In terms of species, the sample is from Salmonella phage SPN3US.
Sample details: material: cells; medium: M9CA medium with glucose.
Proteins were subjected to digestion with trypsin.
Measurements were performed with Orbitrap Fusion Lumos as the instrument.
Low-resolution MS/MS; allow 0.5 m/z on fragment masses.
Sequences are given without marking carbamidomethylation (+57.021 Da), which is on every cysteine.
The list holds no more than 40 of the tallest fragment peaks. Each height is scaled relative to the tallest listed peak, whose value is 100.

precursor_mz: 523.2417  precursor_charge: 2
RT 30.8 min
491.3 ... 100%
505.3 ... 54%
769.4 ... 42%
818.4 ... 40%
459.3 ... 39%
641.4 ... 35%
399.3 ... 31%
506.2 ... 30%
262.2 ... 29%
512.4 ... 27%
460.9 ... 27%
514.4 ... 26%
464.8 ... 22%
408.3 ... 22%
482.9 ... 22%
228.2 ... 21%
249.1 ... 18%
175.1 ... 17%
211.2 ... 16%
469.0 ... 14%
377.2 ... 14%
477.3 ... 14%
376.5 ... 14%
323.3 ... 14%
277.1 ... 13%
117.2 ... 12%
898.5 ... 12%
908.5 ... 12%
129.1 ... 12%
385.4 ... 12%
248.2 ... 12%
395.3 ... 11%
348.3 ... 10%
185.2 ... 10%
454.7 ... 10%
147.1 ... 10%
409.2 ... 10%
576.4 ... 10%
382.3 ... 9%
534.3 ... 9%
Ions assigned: {"y(1) +R": 175.1, "y(2) +S": 262.2, "y(3) +H": 399.3, "y(4) +L": 512.4, "y(5) +E": 641.4, "y(6) +Q": 769.4, "y(6)^2": 385.4, "y(7) +E": 898.5, "b(2) +M[+15.9949]E": 277.1, "b(4) +QE": 534.3, "y(3)-17": 382.3, "a(2)": 249.1, "a(3)": 377.2, "parent-18^2": 514.4}
Peptide matches:
  M[+15.9949]EQELHSR | secure, 99%
Mods: oxidation on M1; Elemental formula: C41H68N14O16S; Explained intensity: 34%; Cleavages seen: 7 of 7; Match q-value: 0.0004